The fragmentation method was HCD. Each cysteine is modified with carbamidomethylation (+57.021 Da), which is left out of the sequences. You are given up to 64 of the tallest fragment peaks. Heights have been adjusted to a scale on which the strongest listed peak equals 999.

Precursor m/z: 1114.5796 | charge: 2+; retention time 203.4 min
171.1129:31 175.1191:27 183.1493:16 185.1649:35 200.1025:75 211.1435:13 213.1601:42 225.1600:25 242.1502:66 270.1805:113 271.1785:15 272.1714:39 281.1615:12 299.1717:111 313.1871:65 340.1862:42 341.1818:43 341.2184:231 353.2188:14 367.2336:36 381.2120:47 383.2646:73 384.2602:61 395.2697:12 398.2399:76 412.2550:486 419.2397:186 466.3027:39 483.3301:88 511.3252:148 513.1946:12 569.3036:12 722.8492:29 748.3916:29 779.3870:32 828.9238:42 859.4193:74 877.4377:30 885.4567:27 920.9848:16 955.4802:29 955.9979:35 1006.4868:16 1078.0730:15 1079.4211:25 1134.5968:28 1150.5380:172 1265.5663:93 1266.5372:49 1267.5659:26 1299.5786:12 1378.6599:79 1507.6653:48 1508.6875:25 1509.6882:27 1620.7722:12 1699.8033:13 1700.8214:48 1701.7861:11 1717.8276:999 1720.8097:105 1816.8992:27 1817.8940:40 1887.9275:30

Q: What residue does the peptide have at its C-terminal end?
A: Residue: arginine (R).

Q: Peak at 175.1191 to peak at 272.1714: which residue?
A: The gap amounts to 97.0523; the matching residue is proline (P) at residue mass 97.0528.

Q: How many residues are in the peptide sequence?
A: 20 amino acid residues.

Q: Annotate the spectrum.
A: 175.1191 [y1 +R], 272.1714 [y2 +P], 419.2397 [y3 +F], 748.3916 [y6 +TLD], 877.4377 [y7 +E], 1006.4868 [y8 +E], 1150.5380 [y10 +GS], 1265.5663 [y11 +D], 1378.6599 [y12 +I], 1620.7722 [y14 +LE], 1717.8276 [y15 +P], 859.4193 [y15++], 1816.8992 [y16 +V], 1887.9275 [y17 +A], 213.1601 [b2 +VL], 341.2184 [b3 +Q], 412.2550 [b4 +A], 511.3252 [b5 +V], 1699.8033 [y15-H2O], 185.1649 [a2], 384.2602 [a4], 483.3301 [a5], 171.1129 [int. AV], 183.1493 [int. PL-CO], 200.1025 [int. QA], 211.1435 [int. PL], 242.1502 [int. LQ], 299.1717 [int. QAV], 313.1871 [int. LQA], 340.1862 [int. PLE], 1817.8940 [y16 iso1]

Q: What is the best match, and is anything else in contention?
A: VLQAVPLEIDGSEETLDFPR
How sure: very high, 99%

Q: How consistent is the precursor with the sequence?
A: m/z calculated: 1114.5759. Resulting error: +3.3 ppm.

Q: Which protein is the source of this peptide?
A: RRP12-like protein (RRP12, Q5JTH9), residues 547 to 566.

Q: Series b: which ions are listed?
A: b2, b3, b4 and b5.

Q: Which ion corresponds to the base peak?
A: The peak at m/z 1717.8276 is y15: the last 15 residues (PLEIDGSEETLDFPR), charge 1+.